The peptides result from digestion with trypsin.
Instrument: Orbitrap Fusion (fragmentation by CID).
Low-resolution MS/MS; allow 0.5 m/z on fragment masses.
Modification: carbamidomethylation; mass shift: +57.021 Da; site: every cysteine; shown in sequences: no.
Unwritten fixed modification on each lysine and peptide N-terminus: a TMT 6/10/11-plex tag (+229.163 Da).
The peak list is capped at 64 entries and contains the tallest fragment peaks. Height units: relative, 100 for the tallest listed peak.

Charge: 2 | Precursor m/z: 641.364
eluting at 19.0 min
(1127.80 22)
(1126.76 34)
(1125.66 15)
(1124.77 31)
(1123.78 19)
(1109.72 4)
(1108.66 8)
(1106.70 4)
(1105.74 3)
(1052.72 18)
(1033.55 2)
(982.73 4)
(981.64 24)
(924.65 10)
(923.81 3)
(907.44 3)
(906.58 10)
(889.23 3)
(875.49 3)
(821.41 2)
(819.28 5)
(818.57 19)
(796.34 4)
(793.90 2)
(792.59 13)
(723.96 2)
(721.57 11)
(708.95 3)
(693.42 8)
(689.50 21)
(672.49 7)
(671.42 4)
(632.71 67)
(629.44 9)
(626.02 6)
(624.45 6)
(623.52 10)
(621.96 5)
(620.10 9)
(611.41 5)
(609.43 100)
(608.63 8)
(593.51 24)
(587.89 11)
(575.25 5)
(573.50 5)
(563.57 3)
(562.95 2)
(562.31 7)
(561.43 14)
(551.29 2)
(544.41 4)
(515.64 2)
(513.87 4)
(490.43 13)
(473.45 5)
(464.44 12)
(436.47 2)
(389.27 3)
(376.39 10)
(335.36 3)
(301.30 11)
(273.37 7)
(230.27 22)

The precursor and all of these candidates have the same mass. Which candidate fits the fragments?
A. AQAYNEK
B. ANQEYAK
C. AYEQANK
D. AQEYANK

Answer: C

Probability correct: 99%
Peak identities: 273.37 is a1, 301.30 is b1, 376.39 is y1, 436.47 is a2, 464.44 is b2, 473.45 is y2-NH3, 490.43 is y2, 544.41 is y3-NH3, 561.43 is y3, 593.51 is b3, 632.71 is precursor-H2O 2+, 672.49 is y4-NH3, 689.50 is y4, 721.57 is b4, 792.59 is b5, 818.57 is y5, 906.58 is b6, 907.44 is b6 isotope, 981.64 is y6, 982.73 is y6 isotope